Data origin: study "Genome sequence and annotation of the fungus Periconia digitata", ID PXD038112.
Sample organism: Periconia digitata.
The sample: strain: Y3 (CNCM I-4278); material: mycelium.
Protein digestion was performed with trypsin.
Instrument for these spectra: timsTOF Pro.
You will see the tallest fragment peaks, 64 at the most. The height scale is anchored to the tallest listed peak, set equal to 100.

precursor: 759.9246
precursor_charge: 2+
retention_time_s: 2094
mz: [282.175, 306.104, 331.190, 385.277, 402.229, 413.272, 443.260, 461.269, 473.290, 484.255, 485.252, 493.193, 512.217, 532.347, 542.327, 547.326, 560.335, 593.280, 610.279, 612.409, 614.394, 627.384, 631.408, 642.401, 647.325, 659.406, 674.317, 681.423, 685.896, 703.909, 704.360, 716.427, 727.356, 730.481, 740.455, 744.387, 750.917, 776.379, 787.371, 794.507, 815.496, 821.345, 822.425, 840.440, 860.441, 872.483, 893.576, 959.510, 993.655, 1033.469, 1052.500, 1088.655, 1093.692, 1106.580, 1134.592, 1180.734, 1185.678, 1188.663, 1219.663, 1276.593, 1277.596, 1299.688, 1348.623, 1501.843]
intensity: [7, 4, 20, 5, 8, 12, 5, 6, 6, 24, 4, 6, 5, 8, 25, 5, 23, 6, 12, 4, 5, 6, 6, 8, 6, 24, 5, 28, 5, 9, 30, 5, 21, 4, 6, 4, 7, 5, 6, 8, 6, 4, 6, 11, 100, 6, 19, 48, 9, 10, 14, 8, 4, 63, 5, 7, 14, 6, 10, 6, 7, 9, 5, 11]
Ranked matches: {"VSLLFVVGGSSAAPSK": "very strong, 98%"}
Modifications: none; Monoisotopic mass: 1517.8453 Da; Share of listed intensity explained: 54%; Bonds covered: 8 of 15; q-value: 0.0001; Protein match: Calnexin (PDIGIT_LOCUS5204, A0A9W4U9Y6); Position in protein: 507-522; Measured neutral mass: 1517.835 Da; Specificity: one end was not made by the enzyme
Peak identities: b3-H2O+ at 282.175; y3+ at 331.190; a4+ at 385.277; y4+ at 402.229; b4+ at 413.272; int(SLLF) at 461.269; a5+ at 532.347; b5-H2O+ at 542.327; b5+ at 560.335; y7+ at 647.325; b6+ at 659.406; y8+ at 704.360; b7-H2O+ at 740.455; parent-H2O++ at 750.917; b8+ at 815.496; y10+ at 860.441; y11+ at 959.510; y12+ at 1106.580; b13+ at 1188.663; y13+ at 1219.663